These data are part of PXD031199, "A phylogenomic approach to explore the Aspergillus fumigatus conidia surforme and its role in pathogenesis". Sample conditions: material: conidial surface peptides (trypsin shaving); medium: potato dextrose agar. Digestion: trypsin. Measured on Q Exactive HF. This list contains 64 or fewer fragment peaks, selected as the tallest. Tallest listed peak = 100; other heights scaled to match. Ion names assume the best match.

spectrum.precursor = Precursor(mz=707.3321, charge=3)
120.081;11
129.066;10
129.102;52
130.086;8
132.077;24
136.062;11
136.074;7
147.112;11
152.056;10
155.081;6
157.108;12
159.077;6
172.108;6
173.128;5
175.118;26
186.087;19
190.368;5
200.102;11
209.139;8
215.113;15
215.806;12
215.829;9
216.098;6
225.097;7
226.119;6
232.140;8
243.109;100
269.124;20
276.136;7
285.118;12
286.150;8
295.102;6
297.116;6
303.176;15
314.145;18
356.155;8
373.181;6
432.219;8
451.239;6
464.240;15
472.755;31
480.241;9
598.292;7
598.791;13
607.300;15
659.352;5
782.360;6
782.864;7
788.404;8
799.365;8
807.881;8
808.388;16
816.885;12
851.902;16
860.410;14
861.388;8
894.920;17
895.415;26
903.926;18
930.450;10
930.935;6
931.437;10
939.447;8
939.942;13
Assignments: 120.08 [immonium F], 129.07 [AG internal], 155.08 [PG internal], 157.11 [y1-H2O], 159.08 [AS internal], 172.11 [QA-CO internal], 175.12 [y1], 186.09 [GQ internal], 200.10 [QA internal], 215.11 [a3], 225.10 [b3-H2O], 226.12 [QP internal], 232.14 [y2], 243.11 [b3], 286.15 [y3-NH3], 297.12 [b4-NH3], 303.18 [y3], 314.15 [b4], 432.22 [y4], 464.24 [y8-NH3++], 472.76 [y8++], 598.29 [y11-H2O++], 598.79 [y11-NH3++], 607.30 [y11++], 659.35 [y6], 807.88 [y15-H2O++], 808.39 [y15-NH3++], 816.89 [y15++], 851.90 [y16-NH3++], 860.41 [y16++], 894.92 [y17-H2O++], 895.42 [y17-NH3++], 903.93 [y17++], 930.45 [y18-H2O++], 930.94 [y18-NH3++], 931.44 [y18-NH3++ iso1], 939.45 [y18++], 939.94 [y18++ iso1]
Suggested sequence: GGQASSGSFQPGDERAREAGR
Confidence: 99%
Elemental formula: C84H134N32O33 | Calculated mass: 2118.9791 Da | Share of listed intensity explained: 67% | Neutral mass: 2118.974 Da